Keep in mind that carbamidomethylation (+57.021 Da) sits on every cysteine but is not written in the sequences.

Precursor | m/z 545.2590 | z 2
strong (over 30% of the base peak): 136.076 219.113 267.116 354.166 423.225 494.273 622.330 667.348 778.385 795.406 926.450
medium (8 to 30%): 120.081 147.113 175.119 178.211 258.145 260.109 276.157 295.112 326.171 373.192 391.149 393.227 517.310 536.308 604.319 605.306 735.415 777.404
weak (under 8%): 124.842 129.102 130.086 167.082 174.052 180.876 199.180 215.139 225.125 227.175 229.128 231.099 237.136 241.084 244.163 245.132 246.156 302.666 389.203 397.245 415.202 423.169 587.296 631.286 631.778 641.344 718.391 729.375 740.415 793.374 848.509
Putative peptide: YMQMIFEK (99%)
Precursor error: -0.0 ppm | Taxon: Trichoplusia ni | Precursor neutral mass: 1088.503 Da | Stretches of unproven order: none
Ion assignments:
imm F: 120.081
y1-H2O+: 129.102
y1-NH3+: 130.086
imm Y: 136.076
y1+: 147.113
MI internal: 245.132
y2-H2O+: 258.145
MQ internal: 260.109
a2+: 267.116
y2+: 276.157
b2+: 295.112
QMI internal: 373.192
y6-H2O++: 389.203
MQM internal: 391.149
b3+: 423.169
y3+: 423.225
y4+: 536.308
y5+: 667.348
y6-H2O+: 777.404
y6-NH3+: 778.385
y6+: 795.406
y7+: 926.450

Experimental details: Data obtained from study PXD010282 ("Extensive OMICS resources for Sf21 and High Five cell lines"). The study covers Spodoptera frugiperda and Trichoplusia ni. Experimental condition: strain: High Five; material: cells; extract: tryptic peptides, high pH reversed-phase prefractionated; method: MaxQuant Andromeda peak list, HCD FTMS. The digestion used trypsin. Note that fragments of known charge are reported as if singly charged.